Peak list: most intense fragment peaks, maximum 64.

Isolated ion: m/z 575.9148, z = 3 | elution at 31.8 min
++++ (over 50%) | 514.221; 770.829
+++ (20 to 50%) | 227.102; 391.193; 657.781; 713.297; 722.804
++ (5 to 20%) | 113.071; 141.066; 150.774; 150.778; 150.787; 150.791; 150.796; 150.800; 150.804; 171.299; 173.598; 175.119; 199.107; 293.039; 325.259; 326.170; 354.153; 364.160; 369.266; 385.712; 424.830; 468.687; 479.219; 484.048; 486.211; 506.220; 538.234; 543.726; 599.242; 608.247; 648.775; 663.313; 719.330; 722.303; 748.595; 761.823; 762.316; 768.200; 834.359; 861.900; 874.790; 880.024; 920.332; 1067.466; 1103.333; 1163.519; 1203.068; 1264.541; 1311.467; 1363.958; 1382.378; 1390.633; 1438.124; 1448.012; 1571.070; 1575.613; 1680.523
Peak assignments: y13³⁺ at 514.22 | y13²⁺ at 770.83 | y11²⁺ at 657.78 | y12²⁺ iso1 at 722.80 | y3 at 391.19 | y12-H2O²⁺ at 713.30 | y10²⁺ at 608.25 | y12²⁺ at 722.30 | y4 at 506.22 | y8²⁺ at 486.21 | y6 at 719.33 | y9²⁺ at 543.73 | internal PEV at 326.17 | y11-H2O²⁺ at 648.78 | y7 at 834.36 | y10-H2O²⁺ at 599.24 | y13-NH3²⁺ at 762.32 | y1 at 175.12 | y13-H2O²⁺ at 761.82
Putative IDs:
- GGAPEVEDHDNVDSER | 99%
Molecular formula: C68H104N22O31 | Theoretical neutral mass: 1724.7238 Da | Precursor error: -0.7 ppm | Backbone bonds with an ion: 11 of 15 | Protein: T-complex protein 1 subunit gamma (CHLRE_10g443250v5, A8II42) | Precursor neutral mass: 1724.723 Da | Residues the ladder does not order: G1-A3, N11-V12, S14-E15

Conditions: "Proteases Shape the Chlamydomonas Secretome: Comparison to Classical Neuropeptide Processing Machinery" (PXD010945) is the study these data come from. The sample was taken from Chlamydomonas reinhardtii. Recorded for this sample: material: soluble secretome of mating gametes; extract: SDS-PAGE gel slice, tryptic digest. Enzyme used for proteolysis: trypsin. Data acquired on Orbitrap Fusion.